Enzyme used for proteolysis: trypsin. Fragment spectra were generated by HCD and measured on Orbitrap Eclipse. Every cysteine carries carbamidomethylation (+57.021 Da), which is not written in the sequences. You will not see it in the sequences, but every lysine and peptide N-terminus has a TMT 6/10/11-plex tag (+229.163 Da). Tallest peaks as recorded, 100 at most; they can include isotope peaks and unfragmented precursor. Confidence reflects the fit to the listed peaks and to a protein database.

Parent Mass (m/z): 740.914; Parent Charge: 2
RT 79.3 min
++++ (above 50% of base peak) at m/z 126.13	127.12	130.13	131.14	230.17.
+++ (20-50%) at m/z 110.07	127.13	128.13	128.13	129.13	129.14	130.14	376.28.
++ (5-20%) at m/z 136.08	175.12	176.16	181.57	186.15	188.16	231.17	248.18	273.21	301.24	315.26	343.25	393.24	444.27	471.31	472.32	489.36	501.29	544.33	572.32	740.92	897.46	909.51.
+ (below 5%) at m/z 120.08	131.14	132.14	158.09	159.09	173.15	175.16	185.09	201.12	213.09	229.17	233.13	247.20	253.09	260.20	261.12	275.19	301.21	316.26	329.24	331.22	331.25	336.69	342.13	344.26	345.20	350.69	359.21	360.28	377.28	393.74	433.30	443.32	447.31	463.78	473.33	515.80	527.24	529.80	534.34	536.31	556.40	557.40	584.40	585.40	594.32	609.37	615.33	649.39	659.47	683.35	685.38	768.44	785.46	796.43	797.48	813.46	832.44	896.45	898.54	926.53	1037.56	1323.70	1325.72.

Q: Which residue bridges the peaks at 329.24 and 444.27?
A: Gap of 115.03 observed, consistent with residue mass 115.03 for aspartate (D).

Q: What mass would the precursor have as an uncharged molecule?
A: It is 1479.813 Da, since (m/z − 1.00728) × 2 gives that value.

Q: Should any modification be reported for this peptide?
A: No modifications to list.

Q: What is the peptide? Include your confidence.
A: VDGAPYLCK (secure, 99%)

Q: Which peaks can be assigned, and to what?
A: reporter ion at 126.13; reporter ion at 127.12; reporter ion at 127.13; reporter ion at 128.13; reporter ion at 128.13; reporter ion at 129.13; reporter ion at 129.14; reporter ion at 130.13; reporter ion at 130.14; reporter ion at 131.14; reporter ion at 131.14; reporter ion 13C at 132.14; imm(Y) at 136.08; cleaved tag at 230.17; cleaved tag 13C at 231.17; a1 at 301.24; b1 at 329.24; y1 at 376.28; y1 13C at 377.28; b2 at 444.27; b3 at 501.29; y2 at 536.31; a4 at 544.33; b4 at 572.32; y3 at 649.39; precursor++ at 740.92; b6 at 832.44; y5 at 909.51; y7 at 1037.56

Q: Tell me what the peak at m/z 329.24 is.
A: That peak, m/z 329.24, is b1: the first residue (V), charge 1+.

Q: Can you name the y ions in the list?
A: y1, y2, y3, y5 and y7.

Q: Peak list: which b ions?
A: b1, b2, b3, b4 and b6.

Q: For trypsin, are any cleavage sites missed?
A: Count: 0.